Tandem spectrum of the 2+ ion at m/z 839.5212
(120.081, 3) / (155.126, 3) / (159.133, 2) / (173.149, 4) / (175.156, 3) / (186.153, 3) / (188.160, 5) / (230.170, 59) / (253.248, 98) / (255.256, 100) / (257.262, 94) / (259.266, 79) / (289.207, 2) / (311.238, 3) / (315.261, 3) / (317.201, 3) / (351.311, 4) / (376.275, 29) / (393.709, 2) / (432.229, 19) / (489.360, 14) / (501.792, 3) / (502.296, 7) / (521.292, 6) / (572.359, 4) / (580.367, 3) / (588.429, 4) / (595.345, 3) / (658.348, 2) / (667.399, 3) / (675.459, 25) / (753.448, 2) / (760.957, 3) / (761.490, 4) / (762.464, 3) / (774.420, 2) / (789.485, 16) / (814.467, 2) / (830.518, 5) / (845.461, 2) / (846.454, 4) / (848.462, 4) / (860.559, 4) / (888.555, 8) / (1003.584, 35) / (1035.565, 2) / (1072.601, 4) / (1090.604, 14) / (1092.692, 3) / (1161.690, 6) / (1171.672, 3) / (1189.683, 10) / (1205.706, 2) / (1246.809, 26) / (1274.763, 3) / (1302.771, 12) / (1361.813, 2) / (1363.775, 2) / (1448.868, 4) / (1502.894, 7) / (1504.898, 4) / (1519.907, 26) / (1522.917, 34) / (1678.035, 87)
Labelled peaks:
376.275 → y1
489.360 → y2
588.429 → y3
675.459 → y4
1246.809 → y7
317.201 → b1
432.229 → b2
789.485 → b3
888.555 → b4
1003.584 → b5
502.296 → b5(2+)
1090.604 → b6
1189.683 → b7
595.345 → b7(2+)
1302.771 → b8
1072.601 → b6-H2O
1171.672 → b7-H2O
289.207 → a1
761.490 → a3
860.559 → a4
1161.690 → a7
1274.763 → a8
830.518 → parent-H2O(2+)
1678.035 → parent
572.359 → internal-DK[TMT6plex]V
230.170 → whole tag
Likeliest peptide: [TMT6plex]-SDK[TMT6plex]VDSVLK[TMT6plex]
Match probability: 99%
Mods: a TMT 6/10/11-plex tag on the N-terminus, a TMT 6/10/11-plex tag on K3 and a TMT 6/10/11-plex tag on K9
Theoretical neutral mass: 1677.0281 Da
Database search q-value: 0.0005
Protein: Uncharacterized GPI-anchored protein At5g19230-like domain-containing protein (KIW84_030485, A0A9D4XPV0)
Protein positions: 27-35
Species: Pisum sativum
Cleavage: one end was not made by the enzyme
Residues the ladder does not order: none

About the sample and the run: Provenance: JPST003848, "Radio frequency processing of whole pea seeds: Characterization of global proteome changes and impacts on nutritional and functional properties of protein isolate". In terms of species, the sample is from Lathyrus oleraceus subsp. oleraceus. Experimental condition: material: seed protein isolate. Digestion enzyme: trypsin. Analysis was carried out on Q Exactive.